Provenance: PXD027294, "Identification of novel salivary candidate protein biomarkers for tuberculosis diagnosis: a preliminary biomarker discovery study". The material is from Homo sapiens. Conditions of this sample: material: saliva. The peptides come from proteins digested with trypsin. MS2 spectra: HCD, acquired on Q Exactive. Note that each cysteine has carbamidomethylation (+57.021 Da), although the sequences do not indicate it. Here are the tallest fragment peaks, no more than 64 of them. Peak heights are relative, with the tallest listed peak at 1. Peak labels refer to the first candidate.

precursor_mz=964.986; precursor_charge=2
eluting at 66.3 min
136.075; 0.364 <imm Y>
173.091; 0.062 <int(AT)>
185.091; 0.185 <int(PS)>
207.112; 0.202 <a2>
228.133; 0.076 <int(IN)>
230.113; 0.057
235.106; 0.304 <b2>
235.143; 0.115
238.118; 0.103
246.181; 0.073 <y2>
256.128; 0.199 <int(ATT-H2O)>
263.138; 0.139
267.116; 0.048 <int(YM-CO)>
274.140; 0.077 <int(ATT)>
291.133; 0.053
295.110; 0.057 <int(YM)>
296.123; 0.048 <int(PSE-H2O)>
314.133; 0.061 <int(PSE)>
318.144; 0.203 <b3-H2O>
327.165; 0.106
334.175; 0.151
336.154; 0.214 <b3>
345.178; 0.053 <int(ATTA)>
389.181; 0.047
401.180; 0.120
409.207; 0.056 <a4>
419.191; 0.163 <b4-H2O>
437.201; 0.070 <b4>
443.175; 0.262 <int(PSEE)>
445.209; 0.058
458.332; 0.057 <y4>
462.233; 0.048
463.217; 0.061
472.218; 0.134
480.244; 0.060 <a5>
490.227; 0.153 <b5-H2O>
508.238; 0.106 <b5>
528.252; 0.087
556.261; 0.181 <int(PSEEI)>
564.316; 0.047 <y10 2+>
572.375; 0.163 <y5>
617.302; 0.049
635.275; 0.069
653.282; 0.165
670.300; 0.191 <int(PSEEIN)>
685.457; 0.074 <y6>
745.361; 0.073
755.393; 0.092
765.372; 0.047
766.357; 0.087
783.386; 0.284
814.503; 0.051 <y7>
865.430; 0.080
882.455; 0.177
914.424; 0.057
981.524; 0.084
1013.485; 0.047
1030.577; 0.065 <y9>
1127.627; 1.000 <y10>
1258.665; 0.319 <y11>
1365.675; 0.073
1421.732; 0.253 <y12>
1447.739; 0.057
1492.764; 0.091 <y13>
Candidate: YATTAYMPSEEINLVVK - 0.99
Mods: none
Elemental formula: C87H137N19O28S
Theoretical neutral mass: 1927.9601 Da
From protein: Alpha-2-macroglobulin-like protein 1 (A2ML1, A8K2U0)
Protein positions: 1251-1267
Observed mass: 1927.957 Da
Order taken from the database: Y1-A2, S9-E10, L14-V15, V16-K17